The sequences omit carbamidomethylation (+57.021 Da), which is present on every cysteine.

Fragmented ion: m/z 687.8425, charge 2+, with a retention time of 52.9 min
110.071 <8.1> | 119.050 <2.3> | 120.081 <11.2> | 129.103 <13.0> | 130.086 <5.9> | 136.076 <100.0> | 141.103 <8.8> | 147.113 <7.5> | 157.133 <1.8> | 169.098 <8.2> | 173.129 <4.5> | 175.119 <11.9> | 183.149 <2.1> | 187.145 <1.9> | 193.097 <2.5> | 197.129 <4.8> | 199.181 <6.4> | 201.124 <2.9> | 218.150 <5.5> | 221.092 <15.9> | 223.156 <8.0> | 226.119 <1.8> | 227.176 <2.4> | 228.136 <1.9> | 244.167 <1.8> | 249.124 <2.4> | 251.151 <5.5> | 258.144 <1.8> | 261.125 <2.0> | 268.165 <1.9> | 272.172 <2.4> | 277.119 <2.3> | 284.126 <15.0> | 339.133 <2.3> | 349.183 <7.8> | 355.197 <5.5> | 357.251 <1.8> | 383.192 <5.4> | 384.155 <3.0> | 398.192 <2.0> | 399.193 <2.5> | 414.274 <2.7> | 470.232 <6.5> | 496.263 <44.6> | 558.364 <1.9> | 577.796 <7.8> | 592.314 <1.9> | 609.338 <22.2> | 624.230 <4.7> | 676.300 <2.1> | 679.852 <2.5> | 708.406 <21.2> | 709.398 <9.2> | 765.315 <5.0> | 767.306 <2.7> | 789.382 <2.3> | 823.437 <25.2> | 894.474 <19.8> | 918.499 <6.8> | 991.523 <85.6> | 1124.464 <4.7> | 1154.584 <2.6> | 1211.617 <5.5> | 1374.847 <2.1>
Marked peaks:
175.119 y1
349.183 y3
609.338 y5
708.406 y6
823.437 y7
894.474 y8
991.523 y9
496.263 y9 2+
1154.584 y10
577.796 y10 2+
1211.617 y11
221.092 b2
384.155 b3
592.314 y5-NH3
193.097 a2
141.103 internal-PA-CO
169.098 internal-PA
261.125 internal-YP
284.126 internal-PAD
383.192 internal-PADV
120.081 Imm-F
136.076 Imm-Y
Shortlist:
* YGYPADVLFSSR [very high]
PTMs: none; Elemental formula: C64H91N15O19; Precursor mass error: +6.5 ppm; Explained intensity: 72%; Backbone bonds with an ion: 9 of 11; Precursor neutral mass: 1373.670 Da; Stretches of unproven order: L8-F9

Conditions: Species: Homo sapiens. Fragmentation was done with HCD.